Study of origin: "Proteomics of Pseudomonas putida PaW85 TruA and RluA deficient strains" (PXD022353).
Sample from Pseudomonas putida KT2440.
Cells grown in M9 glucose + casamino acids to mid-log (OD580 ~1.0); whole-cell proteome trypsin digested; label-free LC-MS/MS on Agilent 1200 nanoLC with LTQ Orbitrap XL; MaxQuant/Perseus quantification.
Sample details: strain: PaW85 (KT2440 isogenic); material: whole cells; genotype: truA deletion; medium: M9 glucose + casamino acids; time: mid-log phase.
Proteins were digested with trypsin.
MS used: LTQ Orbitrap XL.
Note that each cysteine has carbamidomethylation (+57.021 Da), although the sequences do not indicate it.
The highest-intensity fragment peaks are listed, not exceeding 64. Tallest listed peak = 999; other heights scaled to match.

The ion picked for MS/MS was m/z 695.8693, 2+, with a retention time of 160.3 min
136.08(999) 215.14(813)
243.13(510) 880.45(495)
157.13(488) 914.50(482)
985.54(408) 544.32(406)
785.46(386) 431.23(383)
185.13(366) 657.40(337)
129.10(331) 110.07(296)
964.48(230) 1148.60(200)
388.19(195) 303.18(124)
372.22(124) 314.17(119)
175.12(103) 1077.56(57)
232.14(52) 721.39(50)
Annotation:
* 175.12 = y1
* 232.14 = y2
* 303.18 = y3
* 431.23 = y4
* 544.32 = y5
* 657.40 = y6
* 785.46 = y7
* 914.50 = y8
* 985.54 = y9
* 1148.60 = y10
* 243.13 = b2
* 388.19 = b3-H2O
* 215.14 = a2
* 136.08 = imm. Y
Ranked matches:
* ELYAEQLIQAGR: almost certain, 99%
Calculated monoisotopic mass: 1389.7252 Da; Cleavages seen: 10 of 11; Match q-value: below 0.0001; Taxon: Pseudomonas putida; Order not fixed by the main ion series: E1-L2